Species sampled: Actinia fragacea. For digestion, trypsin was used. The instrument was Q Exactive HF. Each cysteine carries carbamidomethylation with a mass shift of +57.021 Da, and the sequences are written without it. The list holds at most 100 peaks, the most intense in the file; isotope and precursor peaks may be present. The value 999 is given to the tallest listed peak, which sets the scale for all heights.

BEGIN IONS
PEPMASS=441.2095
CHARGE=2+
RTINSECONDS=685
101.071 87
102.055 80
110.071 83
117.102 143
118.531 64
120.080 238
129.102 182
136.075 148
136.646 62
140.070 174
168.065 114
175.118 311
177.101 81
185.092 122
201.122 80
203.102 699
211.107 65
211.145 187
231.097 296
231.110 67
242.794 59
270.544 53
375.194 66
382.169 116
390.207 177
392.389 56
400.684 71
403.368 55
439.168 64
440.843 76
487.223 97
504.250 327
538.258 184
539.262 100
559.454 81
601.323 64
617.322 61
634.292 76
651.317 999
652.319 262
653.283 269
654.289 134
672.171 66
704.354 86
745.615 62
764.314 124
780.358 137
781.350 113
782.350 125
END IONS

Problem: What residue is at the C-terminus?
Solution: Arginine (R)

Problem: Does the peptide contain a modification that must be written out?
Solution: No modification to report.

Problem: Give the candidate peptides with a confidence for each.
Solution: TEFNTNR
Chance of being right: 0.99

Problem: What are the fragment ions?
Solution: 102.055 = imm(E), 120.080 = imm(F), 175.118 = y1, 203.102 = a2, 231.097 = b2, 382.169 = y6-NH3^2+, 390.207 = y3, 487.223 = y4-NH3, 504.250 = y4, 634.292 = y5-NH3, 651.317 = y5, 652.319 = y5 iso1, 780.358 = y6

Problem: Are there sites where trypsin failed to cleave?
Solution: No.

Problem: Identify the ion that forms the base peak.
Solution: The annotation at m/z 651.317 is y5, which stands for the last 5 residues (FNTNR), charge 1+.

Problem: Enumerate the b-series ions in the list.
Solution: b2.

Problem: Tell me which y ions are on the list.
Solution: y1, y3, y4, y5 and y6.